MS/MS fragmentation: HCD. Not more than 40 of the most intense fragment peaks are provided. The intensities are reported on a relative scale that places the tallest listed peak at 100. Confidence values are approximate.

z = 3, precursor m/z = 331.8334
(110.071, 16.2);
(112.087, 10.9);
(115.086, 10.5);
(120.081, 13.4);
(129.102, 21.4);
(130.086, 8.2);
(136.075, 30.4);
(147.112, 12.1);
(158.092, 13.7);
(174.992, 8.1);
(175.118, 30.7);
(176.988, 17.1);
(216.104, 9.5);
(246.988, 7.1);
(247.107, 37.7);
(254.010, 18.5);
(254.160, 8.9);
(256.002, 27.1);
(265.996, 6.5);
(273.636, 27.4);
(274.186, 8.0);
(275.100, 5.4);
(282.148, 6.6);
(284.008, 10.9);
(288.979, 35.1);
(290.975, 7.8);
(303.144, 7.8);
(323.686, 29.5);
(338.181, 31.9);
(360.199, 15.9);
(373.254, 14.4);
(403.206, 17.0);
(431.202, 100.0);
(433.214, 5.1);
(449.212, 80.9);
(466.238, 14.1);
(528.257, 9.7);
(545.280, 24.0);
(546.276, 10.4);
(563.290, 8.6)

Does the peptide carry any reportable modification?
Yes, record cyclisation to pyroglutamate on the N-terminus.

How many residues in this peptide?
7 amino acid residues.

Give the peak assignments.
{"175.118": "y1 +R", "338.181": "y2 +Y", "466.238": "y3 +Q", "563.290": "y4 +P", "282.148": "y4++", "360.199": "y5++ +R", "275.100": "b2 +(pyro)-QY", "431.202": "b3 +R", "216.104": "b3++", "528.257": "b4 +P", "158.092": "y1-NH3", "449.212": "y3-NH3", "545.280": "y4-H2O", "273.636": "y4-NH3++", "433.214": "y6-NH3++", "247.107": "a2", "403.206": "a3", "254.160": "internal RP", "112.087": "Imm-R-NH3", "136.075": "Imm-Y"}

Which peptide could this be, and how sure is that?
(pyro)-QYRPQYR
Chance of being right: 98%

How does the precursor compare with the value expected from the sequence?
From the calculated m/z, 331.8349, an error of -4.5 ppm follows.